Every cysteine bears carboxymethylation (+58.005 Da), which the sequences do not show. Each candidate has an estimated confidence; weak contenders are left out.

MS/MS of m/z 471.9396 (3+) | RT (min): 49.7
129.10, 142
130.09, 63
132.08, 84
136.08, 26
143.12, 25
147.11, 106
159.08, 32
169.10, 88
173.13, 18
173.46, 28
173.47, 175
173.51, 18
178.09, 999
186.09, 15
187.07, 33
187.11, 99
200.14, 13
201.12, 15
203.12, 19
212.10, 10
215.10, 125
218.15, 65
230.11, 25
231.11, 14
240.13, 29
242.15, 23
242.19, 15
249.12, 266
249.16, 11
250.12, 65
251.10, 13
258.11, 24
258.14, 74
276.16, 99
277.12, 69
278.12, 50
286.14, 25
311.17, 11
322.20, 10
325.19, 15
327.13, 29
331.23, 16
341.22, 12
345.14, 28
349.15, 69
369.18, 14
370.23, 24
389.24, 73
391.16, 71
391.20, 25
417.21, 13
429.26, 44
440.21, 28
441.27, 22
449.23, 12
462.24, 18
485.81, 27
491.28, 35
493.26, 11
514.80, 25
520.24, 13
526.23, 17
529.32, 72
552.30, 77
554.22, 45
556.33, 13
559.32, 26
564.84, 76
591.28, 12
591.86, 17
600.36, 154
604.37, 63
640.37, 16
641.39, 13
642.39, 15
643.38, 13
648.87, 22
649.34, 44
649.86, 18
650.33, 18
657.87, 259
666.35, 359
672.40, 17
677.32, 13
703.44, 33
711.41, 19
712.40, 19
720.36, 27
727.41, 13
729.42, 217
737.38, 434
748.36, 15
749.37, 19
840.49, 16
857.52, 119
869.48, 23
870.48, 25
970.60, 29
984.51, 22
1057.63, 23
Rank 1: VDAASLKGLNNLAK (prob. 99%)
PTMs: none; Precursor mass error: -1.2 ppm; Matched intensity: 32%; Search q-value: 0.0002
Peak identities: 129.10 (y1-H2O), 130.09 (y1-NH3), 147.11 (y1), 187.11 (a2), 200.14 (y2-H2O), 201.12 (y2-NH3), 212.10 (internal AAS-H2O), 215.10 (b2), 218.15 (y2), 230.11 (internal AAS), 258.11 (internal DAA), 258.14 (a3), 286.14 (b3), 331.23 (y3), 345.14 (internal DAAS), 429.26 (y8^2), 485.81 (y9^2), 529.32 (y10^2), 559.32 (y5), 564.84 (y11^2), 600.36 (y12^2), 648.87 (y13-H2O^2), 657.87 (y13^2), 672.40 (y6), 712.40 (y7-NH3), 729.42 (y7), 840.49 (y8-NH3), 857.52 (y8), 970.60 (y9), 1057.63 (y10)

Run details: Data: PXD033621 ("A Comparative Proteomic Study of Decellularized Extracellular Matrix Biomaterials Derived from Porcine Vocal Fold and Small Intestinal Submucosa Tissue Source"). The sample was prepared from Sus scrofa. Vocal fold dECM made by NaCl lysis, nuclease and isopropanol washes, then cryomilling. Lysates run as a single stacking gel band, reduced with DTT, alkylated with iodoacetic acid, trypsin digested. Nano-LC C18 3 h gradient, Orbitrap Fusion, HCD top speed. Recorded for this sample: material: small intestinal submucosa; treatment: decellularized (commercial). Digestion enzyme: trypsin. The mass spectrometer used for acquisition was Orbitrap Fusion.